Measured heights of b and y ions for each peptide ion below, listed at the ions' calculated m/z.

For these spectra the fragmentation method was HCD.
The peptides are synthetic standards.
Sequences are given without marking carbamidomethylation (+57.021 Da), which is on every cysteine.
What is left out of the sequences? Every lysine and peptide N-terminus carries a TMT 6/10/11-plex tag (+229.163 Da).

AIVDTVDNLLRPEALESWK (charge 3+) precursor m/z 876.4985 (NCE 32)
'301.207' '26' [b(1)],
'376.276' '22' [y(1)],
'414.291' '25' [b(2)],
'513.360' '14' [b(3)],
'562.355' '4' [y(2)],
'594.827' '8' [y(8)^2],
'628.387' '34' [b(4)],
'649.387' '18' [y(3)],
'672.877' '4' [y(9)^2],
'720.425' '26' [b(11)^2],
'729.434' '11' [b(5)],
'778.430' '6' [y(4)],
'828.503' '7' [b(6)],
'833.472' '22' [b(13)^2],
'842.983' '100' [y(12)^2],
'891.514' '7' [y(5)],
'900.496' '5' [y(13)^2],
'925.533' '4' [b(15)^2],
'943.530' '41' [b(7)],
'950.031' '4' [y(14)^2],
'962.551' '14' [y(6)],
'990.054' '14' [b(16)^2],
'1000.554' '56' [y(15)^2],
'1033.570' '4' [b(17)^2],
'1057.573' '7' [b(8)],
'1058.068' '23' [y(16)^2],
'1107.602' '27' [y(17)^2],
'1126.610' '7' [b(18)^2],
'1164.144' '27' [y(18)^2],
'1170.657' '5' [b(9)],
'1188.646' '32' [y(8)],
'1283.741' '4' [b(10)]

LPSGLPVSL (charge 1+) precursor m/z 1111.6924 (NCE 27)
'343.254' '34' [b(1)],
'415.255' '21' [y(4)],
'440.307' '3' [b(2)],
'527.339' '7' [b(3)],
'528.339' '1' [y(5)],
'584.361' '12' [b(4)],
'697.445' '100' [b(5)],
'769.445' '63' [y(8)],
'794.497' '3' [b(6)],
'893.566' '21' [b(7)],
'980.598' '11' [b(8)]

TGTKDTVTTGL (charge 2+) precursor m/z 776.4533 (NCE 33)
'189.123' '4' [y(2)],
'290.171' '6' [y(3)],
'331.218' '10' [b(1)],
'388.239' '3' [b(2)],
'391.219' '4' [y(4)],
'481.290' '100' [b(5)^2],
'489.287' '3' [b(3)],
'490.287' '1' [y(5)],
'531.813' '29' [b(6)^2],
'532.313' '9' [y(8)^2],
'581.348' '68' [b(7)^2],
'631.871' '72' [b(8)^2],
'682.395' '58' [b(9)^2],
'710.906' '46' [b(10)^2],
'961.572' '4' [b(5)],
'1062.620' '4' [b(6)],
'1063.620' '3' [y(8)],
'1161.688' '7' [b(7)],
'1164.667' '2' [y(9)],
'1221.689' '6' [y(10)],
'1262.736' '3' [b(8)]

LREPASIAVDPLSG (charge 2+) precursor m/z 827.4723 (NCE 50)
'163.071' '31' [y(2)],
'276.155' '11' [y(3)],
'343.254' '100' [b(1)],
'373.208' '7' [y(4)],
'498.806' '47' [b(7)^2],
'499.355' '53' [b(2)],
'534.324' '27' [b(8)^2],
'583.858' '4' [b(9)^2],
'628.398' '33' [b(3)],
'641.372' '5' [b(10)^2],
'796.488' '18' [b(5)],
'883.520' '56' [b(6)],
'996.604' '18' [b(7)],
'1067.641' '9' [b(8)],
'1281.736' '5' [b(10)]

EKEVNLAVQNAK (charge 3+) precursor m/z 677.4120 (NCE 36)
'358.739' '3' [b(2)^2],
'359.213' '3' [b(1)],
'376.276' '54' [y(1)],
'423.260' '19' [b(3)^2],
'447.313' '23' [y(2)],
'472.794' '15' [b(4)^2],
'529.816' '79' [b(5)^2],
'561.356' '36' [y(3)],
'586.358' '63' [b(6)^2],
'621.877' '100' [b(7)^2],
'689.414' '34' [y(4)],
'716.471' '2' [b(2)],
'735.440' '10' [b(9)^2],
'788.483' '24' [y(5)],
'792.461' '4' [b(10)^2],
'827.980' '4' [b(11)^2],
'836.512' '3' [y(11)^2],
'845.513' '3' [b(3)],
'859.520' '11' [y(6)],
'944.582' '3' [b(4)],
'972.604' '2' [y(7)],
'1058.625' '6' [b(5)],
'1086.647' '4' [y(8)],
'1171.709' '3' [b(6)],
'1242.746' '6' [b(7)],
'1341.814' '2' [b(8)]

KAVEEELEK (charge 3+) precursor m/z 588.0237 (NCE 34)
'294.218' '15' [b(1)^2],
'309.705' '1' [y(3)^2],
'329.736' '35' [b(2)^2],
'376.276' '48' [y(1)],
'379.270' '47' [b(3)^2],
'443.792' '56' [b(4)^2],
'503.269' '4' [y(6)^2],
'505.318' '45' [y(2)],
'508.313' '54' [b(5)^2],
'572.834' '100' [b(6)^2],
'618.402' '32' [y(3)],
'629.376' '32' [b(7)^2],
'658.465' '4' [b(2)],
'693.898' '22' [b(8)^2],
'747.445' '17' [y(4)],
'757.534' '3' [b(3)],
'876.488' '15' [y(5)],
'886.576' '4' [b(4)],
'1005.530' '14' [y(6)],
'1015.619' '3' [b(5)],
'1104.599' '3' [y(7)],
'1144.661' '5' [b(6)],
'1175.636' '4' [y(8)],
'1257.745' '2' [b(7)],
'1386.788' '2' [b(8)]

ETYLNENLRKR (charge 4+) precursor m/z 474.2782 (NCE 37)
'175.119' '17' [y(1)],
'266.692' '4' [y(2)^2],
'267.859' '3' [y(4)^3],
'305.873' '8' [y(5)^3],
'344.743' '2' [y(3)^2],
'359.213' '26' [b(1)],
'386.902' '4' [y(7)^3],
'401.285' '3' [y(4)^2],
'424.596' '3' [y(8)^3],
'458.306' '12' [y(5)^2],
'460.260' '100' [b(2)],
'478.951' '3' [y(9)^3],
'512.633' '4' [y(10)^3],
'522.827' '15' [y(6)^2],
'573.998' '5' [b(10)^3],
'579.849' '51' [y(7)^2],
'623.324' '84' [b(3)],
'636.391' '23' [y(8)^2],
'681.864' '2' [b(9)^2],
'717.923' '7' [y(9)^2],
'736.408' '15' [b(4)],
'768.446' '11' [y(10)^2],
'850.451' '9' [b(5)],
'979.493' '3' [b(6)]

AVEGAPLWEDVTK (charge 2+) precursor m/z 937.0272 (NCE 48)
'301.207' '100' [b(1)],
'376.276' '24' [y(1)],
'400.276' '37' [b(2)],
'477.323' '18' [y(2)],
'529.318' '40' [b(3)],
'576.392' '12' [y(3)],
'586.340' '54' [b(4)],
'657.377' '31' [b(5)],
'691.419' '5' [y(4)],
'754.430' '4' [b(6)],
'820.461' '3' [y(5)],
'867.514' '4' [b(7)],
'1006.541' '2' [y(6)],
'1216.677' '1' [y(8)]